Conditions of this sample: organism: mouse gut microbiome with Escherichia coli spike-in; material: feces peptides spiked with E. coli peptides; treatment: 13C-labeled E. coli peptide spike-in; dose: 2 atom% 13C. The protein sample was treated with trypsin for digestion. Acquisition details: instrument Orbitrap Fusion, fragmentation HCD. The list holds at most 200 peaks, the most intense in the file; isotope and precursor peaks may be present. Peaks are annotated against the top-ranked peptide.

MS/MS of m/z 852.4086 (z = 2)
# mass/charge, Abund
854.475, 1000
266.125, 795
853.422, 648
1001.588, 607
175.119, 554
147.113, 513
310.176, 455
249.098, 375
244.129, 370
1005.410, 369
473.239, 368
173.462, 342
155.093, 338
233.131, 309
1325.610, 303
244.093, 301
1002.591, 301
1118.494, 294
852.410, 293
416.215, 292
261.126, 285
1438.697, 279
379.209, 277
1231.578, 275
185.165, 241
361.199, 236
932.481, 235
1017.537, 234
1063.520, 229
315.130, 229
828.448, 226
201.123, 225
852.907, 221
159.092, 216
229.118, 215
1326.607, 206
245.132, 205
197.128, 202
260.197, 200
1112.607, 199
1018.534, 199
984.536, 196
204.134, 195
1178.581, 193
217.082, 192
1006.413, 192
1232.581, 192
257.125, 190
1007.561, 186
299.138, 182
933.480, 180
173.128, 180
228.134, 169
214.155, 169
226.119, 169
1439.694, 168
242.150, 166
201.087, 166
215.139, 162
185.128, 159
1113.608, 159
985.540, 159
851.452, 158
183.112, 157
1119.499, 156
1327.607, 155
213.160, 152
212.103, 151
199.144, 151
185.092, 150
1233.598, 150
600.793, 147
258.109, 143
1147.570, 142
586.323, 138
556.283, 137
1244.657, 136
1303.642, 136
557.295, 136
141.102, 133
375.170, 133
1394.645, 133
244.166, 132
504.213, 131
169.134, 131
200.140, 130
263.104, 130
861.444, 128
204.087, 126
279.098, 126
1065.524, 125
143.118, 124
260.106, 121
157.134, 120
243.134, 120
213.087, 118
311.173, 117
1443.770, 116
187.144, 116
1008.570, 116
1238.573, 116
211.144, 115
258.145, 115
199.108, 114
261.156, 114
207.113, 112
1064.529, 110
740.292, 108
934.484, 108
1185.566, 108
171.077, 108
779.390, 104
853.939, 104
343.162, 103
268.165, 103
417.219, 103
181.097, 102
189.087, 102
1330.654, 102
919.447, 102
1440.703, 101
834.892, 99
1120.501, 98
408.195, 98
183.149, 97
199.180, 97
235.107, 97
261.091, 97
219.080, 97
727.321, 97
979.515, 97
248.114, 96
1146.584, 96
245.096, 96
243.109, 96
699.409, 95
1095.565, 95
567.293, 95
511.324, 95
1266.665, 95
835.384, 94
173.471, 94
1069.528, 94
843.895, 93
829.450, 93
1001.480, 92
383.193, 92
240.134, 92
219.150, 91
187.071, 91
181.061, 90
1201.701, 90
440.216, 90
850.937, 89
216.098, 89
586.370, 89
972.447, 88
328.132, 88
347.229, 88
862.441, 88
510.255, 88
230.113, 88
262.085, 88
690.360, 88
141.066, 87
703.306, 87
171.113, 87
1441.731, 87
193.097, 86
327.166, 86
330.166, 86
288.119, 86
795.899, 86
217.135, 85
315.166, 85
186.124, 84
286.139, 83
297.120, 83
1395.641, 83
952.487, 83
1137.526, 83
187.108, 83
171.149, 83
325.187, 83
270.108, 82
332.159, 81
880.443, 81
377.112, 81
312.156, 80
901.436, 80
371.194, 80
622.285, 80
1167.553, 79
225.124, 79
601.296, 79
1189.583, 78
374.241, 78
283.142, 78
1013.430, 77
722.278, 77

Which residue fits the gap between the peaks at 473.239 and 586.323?
They sit 113.084 apart, and that matches leucine or isoleucine (L/I) (residue mass 113.084).

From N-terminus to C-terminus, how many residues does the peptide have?
Residues: 13.

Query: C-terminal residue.
K, lysine.

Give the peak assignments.
* 147.113 = y1
* 248.114 = b2-H2O
* 249.098 = b2-NH3
* 266.125 = b2
* 310.176 = y2
* 361.199 = b3-H2O
* 379.209 = b3
* 440.216 = int LYY
* 473.239 = y3
* 567.293 = b5
* 586.323 = y4
* 699.409 = y5
* 727.321 = b6
* 843.895 = precursor-NH3^2
* 852.410 = precursor^2
* 852.907 = precursor^2 13C
* 1005.410 = b8
* 1006.413 = b8 13C
* 1118.494 = b9
* 1119.499 = b9 13C
* 1120.501 = b9 13C2
* 1137.526 = y8
* 1231.578 = b10
* 1232.581 = b10 13C
* 1238.573 = y9
* 1325.610 = y10
* 1326.607 = y10 13C
* 1327.607 = y10 13C2
* 1394.645 = b11
* 1395.641 = b11 13C
* 1438.697 = y11
* 1439.694 = y11 13C
* 1440.703 = y11 13C2

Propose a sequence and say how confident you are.
HQISTC[Carbamidomethyl]YDLLYYK
Certainty: 0.99
Runners-up: none found

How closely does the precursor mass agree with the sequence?
The calculated m/z is 852.4085, so the error is +0.1 ppm.

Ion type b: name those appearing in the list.
b2, b3, b5, b6, b8, b9, b10 and b11.